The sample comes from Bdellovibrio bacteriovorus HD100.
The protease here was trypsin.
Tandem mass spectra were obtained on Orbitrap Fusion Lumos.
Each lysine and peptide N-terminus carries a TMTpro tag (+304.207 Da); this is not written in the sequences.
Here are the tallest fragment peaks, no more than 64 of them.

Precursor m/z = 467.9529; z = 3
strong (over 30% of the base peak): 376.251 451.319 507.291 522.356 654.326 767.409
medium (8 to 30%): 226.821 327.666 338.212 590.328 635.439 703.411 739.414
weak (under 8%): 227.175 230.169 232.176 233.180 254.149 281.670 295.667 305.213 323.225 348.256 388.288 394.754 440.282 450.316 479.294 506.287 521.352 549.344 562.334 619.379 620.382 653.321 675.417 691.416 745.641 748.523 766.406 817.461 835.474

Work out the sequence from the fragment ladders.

Precursor (3+) at m/z 467.9529: neutral mass 1400.837 Da.

From the C-terminus, the y series, with water plus one proton (19.018) as its origin:
y1 451.319: +432.301 = K(+304.21)
y2 522.356: +71.037 = A
y3 635.439: +113.083 = L/I
y4 748.523: +113.084 = L/I
From the final y ion to the full peptide (MH+): 653.32 = a gap (residues unknown)

b series from the N-terminal end, starting value H+ (1.007):
b1 376.251: +375.244 = A with the terminal +304.21
b2 507.291: +131.040 = M
b3 654.326: +147.035 = M(+15.99)
b4 767.409: +113.083 = L/I
How far from the last b ion to MH+ minus water? 616.42 = a gap (residues unknown)

Match = AMM(ox)LLAK, mass (calc.) = 1400.838 Da. The masses do not tell L from I, so that choice is not read from the ladders.

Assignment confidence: very strong
Fragment matches: y1 at 451.319, y2 at 522.356, y3 at 635.439, y4 at 748.523, b1 at 376.251, b2 at 507.291, b3 at 654.326, b4 at 767.409, b3-CH4SO at 590.328, b4-CH4SO at 703.411, a1 at 348.256, a2 at 479.294, a4 at 739.414, int LL at 227.175, tag ion at 305.213